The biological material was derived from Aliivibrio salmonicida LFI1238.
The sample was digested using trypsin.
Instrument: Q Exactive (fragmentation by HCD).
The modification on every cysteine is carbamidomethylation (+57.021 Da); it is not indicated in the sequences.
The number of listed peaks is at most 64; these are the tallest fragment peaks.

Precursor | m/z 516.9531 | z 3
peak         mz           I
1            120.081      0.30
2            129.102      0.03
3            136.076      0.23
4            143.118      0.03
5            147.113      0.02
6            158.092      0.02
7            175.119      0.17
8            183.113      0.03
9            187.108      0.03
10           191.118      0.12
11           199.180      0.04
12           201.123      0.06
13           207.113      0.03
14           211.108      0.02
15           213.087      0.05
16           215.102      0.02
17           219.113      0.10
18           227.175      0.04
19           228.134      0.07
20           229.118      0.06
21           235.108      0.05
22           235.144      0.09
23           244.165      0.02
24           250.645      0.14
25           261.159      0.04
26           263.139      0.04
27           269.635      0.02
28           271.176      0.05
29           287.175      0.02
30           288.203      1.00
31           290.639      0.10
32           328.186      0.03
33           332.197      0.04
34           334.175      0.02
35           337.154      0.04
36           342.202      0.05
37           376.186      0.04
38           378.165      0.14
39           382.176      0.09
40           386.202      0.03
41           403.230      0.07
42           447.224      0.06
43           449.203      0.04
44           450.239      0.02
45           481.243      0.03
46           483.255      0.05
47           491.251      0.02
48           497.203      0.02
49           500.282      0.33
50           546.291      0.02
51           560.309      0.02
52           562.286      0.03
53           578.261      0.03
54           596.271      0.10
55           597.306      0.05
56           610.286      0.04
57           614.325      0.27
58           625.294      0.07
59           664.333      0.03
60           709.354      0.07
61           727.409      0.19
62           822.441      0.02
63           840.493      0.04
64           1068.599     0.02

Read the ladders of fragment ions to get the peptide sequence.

The precursor sits at m/z 516.9531 with charge 3+, so the neutral mass is 1547.837 Da.

y series, C-terminal end first, starting from the mass of water plus a proton (19.018):
y1 175.119: +156.101 = R
y2 288.203: +113.084 = L/I
y3 403.230: +115.027 = D
y4 500.282: +97.052 = P
y5 614.325: +114.043 = N
y6 727.409: +113.084 = L/I
y7 840.493: +113.084 = L/I
y9 1068.599: +228.106 = a mass that would fit D + L/I, or E + V, or M + P
Interval from the last y ion to the full peptide (MH+): 480.25 = a gap, not read here

From a start of one proton (1.007), the b ions read from the N-terminal end:
b2 219.113: +218.106 = a mass that would fit A + F
b3 382.176: +163.063 = Y
b4 481.243: +99.067 = V
b5 596.271: +115.028 = D
b6 709.354: +113.083 = L/I
b7 822.441: +113.087 = L/I

These steps get as far as {218.106}YVDLLLNPDLR, leaving the gaps open. L is written for L/I.

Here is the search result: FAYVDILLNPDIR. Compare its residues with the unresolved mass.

218.106 = FA (calculated 218.106)
Whole peptide: calculated 1547.835 Da, measured 1547.837.

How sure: almost certain, 99%
Peaks accounted for: 120.081 immonium F; 136.076 immonium Y; 158.092 y1-17; 175.119 y1; 187.108 int(VD-28); 191.118 a2; 199.180 int(IL-28); 201.123 int(DI-28); 207.113 int(AY-28); 213.087 int(PD); 215.102 int(VD); 219.113 b2; 227.175 int(IL); 228.134 int(LN); 229.118 int(DI); 235.108 int(AY); 235.144 int(YV-28); 250.645 y4^2; 263.139 int(YV); 271.176 y2-17; 288.203 y2; 328.186 int(VDI); 334.175 int(AYV); 342.202 int(DIL); 378.165 int(YVD); 382.176 b3; 386.202 y3-17; 403.230 y3; 449.203 int(AYVD); 481.243 b4; 483.255 y4-17; 491.251 int(YVDI); 500.282 y4; 578.261 b5-18; 596.271 b5; 614.325 y5; 709.354 b6; 727.409 y6; 822.441 b7; 840.493 y7; 1068.599 y9